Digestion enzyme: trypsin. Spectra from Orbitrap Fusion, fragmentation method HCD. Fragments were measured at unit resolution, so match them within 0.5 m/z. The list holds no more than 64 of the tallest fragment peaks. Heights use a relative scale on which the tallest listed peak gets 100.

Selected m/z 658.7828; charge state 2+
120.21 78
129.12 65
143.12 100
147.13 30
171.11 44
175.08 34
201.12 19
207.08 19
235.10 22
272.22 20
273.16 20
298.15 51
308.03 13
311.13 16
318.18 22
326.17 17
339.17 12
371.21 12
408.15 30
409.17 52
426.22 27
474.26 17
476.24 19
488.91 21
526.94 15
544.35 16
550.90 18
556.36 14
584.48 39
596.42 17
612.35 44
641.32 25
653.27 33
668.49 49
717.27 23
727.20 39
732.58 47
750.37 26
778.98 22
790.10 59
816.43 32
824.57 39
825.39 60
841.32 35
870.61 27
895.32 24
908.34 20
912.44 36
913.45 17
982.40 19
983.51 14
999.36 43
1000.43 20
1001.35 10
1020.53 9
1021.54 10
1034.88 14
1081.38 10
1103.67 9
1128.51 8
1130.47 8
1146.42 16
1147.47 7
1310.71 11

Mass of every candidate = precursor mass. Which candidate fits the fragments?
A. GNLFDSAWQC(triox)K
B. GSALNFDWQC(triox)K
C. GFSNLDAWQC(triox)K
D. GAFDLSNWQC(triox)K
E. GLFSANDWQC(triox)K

E, peptide GLFSANDWQC(triox)K.

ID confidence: 90%
Peak labels: imm F at 120.21; y1-H2O at 129.12; a2 at 143.12; y1 at 147.13; b2 at 171.11; y2 at 298.15; b3 at 318.18; y3-H2O at 408.15; y3-NH3 at 409.17; y3 at 426.22; b5 at 476.24; y4 at 612.35; y5 at 727.20; y6 at 841.32; y7-NH3 at 895.32; y7 at 912.44; y7 13C at 913.45; y8-NH3 at 982.40; y8-NH3 13C at 983.51; y8 at 999.36; y8 13C at 1000.43; y9-H2O at 1128.51; y9 at 1146.42; y9 13C at 1147.47